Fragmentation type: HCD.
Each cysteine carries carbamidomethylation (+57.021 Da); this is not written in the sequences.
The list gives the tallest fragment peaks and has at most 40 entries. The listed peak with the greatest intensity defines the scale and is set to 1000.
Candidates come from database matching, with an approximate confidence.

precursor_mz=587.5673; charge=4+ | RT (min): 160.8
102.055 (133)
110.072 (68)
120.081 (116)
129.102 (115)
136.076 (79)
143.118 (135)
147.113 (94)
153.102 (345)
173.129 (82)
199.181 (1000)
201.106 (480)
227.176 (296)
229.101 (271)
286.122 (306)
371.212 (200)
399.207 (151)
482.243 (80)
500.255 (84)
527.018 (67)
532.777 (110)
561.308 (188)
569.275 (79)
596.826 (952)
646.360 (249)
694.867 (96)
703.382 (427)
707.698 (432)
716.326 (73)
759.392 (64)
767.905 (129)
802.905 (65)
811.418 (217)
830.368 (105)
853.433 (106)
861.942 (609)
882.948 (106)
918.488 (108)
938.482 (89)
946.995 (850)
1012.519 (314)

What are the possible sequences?
LIPMGITSENVAERFGISREK
Confidence: secure, 99%
Lower-ranked matches: none close

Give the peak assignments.
| m/z | ion |
|---|---|
| 147.113 | y1 |
| 561.308 | y9++ |
| 596.826 | y10++ |
| 646.360 | y11++ |
| 703.382 | y12++ |
| 767.905 | y13++ |
| 811.418 | y14++ |
| 861.942 | y15++ |
| 918.488 | y16++ |
| 946.995 | y17++ |
| 1012.519 | y18++ |
| 707.698 | y19+++ |
| 227.176 | b2 |
| 129.102 | y1-H2O |
| 694.867 | y12-NH3++ |
| 759.392 | y13-NH3++ |
| 802.905 | y14-NH3++ |
| 853.433 | y15-NH3++ |
| 938.482 | y17-NH3++ |
| 199.181 | a2 |
| 201.106 | int. PM-CO |
| 229.101 | int. PM |
| 286.122 | int. PMG |
| 399.207 | int. IPMG |
| 500.255 | int. PMGIT |
| 102.055 | imm. E |
| 120.081 | imm. F |

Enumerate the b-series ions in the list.
b2.

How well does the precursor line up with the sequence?
m/z calculated: 587.5664. Resulting error: +1.5 ppm.

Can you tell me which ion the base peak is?
The m/z 199.181 peak is a2, meaning the first 2 residues (LI), charge 1+, minus CO.